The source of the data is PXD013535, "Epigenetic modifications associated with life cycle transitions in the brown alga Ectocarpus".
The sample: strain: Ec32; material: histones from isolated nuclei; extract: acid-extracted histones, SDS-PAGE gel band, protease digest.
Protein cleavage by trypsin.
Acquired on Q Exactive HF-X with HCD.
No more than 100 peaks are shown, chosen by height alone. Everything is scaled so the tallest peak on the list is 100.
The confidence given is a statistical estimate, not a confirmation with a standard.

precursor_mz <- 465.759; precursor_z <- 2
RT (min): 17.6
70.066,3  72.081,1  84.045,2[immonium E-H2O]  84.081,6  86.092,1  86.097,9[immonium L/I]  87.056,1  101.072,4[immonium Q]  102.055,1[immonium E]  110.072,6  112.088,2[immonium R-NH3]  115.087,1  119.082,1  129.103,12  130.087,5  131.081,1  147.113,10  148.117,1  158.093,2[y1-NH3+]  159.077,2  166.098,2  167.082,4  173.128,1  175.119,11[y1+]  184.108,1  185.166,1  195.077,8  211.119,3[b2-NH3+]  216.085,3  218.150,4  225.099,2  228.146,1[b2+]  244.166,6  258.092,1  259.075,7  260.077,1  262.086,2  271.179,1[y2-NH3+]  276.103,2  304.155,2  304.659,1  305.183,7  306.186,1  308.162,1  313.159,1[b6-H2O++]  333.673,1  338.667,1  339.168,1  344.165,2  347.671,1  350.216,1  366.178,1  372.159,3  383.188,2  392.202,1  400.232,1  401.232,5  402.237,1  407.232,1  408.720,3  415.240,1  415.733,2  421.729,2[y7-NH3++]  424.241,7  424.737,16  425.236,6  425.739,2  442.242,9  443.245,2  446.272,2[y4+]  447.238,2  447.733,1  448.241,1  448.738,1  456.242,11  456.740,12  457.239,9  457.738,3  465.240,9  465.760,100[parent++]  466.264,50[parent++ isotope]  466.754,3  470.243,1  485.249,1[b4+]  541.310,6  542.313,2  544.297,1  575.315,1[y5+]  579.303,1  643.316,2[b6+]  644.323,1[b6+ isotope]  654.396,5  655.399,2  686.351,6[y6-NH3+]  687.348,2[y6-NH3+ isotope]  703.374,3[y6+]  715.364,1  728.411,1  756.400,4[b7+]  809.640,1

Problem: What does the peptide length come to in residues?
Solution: Number of residues: 8.

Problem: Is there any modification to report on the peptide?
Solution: None to report.

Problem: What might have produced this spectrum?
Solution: ARQESALR, probability 99%
Probably mixed in: QM(+15.99)IVHSAK (2+, m/z 465.25): 147.113 [y1+], 218.150 [y2+], 276.103 [b2+], 305.183 [y3+], 442.242 [y4+], 541.310 [y5+], 654.396 [y6+]